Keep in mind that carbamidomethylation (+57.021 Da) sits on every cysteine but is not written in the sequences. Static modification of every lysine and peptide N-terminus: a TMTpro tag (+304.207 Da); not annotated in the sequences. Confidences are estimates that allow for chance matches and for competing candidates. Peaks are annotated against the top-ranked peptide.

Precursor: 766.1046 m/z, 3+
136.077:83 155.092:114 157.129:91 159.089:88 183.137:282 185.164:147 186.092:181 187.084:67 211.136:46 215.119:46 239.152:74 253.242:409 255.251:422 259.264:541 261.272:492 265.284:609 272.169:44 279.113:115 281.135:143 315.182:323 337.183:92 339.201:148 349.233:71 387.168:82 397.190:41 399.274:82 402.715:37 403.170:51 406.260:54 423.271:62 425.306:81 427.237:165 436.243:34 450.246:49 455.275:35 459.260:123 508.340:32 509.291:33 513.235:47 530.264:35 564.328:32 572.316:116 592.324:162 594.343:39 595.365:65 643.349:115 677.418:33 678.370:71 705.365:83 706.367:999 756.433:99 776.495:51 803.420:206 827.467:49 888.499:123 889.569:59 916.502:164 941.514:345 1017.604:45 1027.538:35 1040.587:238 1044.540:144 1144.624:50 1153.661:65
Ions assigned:
| m/z | ion |
|---|---|
| 706.367 | b4 |
| 941.514 | y9 |
| 1040.587 | y10 |
| 803.420 | b5 |
| 916.502 | b6 |
| 592.324 | b3 |
| 339.201 | int. PLQ |
| 643.349 | y6 |
| 756.433 | y7 |
| 678.370 | a4 |
| 1153.661 | y11 |
| 406.260 | b1 |
| 827.467 | y8 |
| 513.235 | y5-NH3 |
| 272.169 | y2 |
| 530.264 | y5 |
| 1027.538 | b7-NH3 |
| 564.328 | a3 |
Interpretation: TGENPLQVLVNAIINSGPR [99%]
Elemental formula: C94[13C]7H171N27[15N]2O31; Monoisotopic mass: 2295.2871 Da; Mass error: +2.1 ppm; Share of listed intensity explained: 32%; Cleavages seen: 13 of 18; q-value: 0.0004; Species: Cricetulus griseus; Termini: one end was not made by the enzyme; Order not fixed by the main ion series: G2-E3, Q7-V8, N15-G17, P18-R19

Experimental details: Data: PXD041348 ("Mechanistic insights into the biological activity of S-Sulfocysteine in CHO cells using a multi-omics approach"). Organism(s): Cricetulus griseus. Conditions of this sample: run type: fraction series; strain: CHO-K1 GS; material: cells; extract: tryptic peptides, high pH reversed-phase fraction; fraction: fraction 4. The digest was prepared with trypsin. The data come from timsTOF Pro.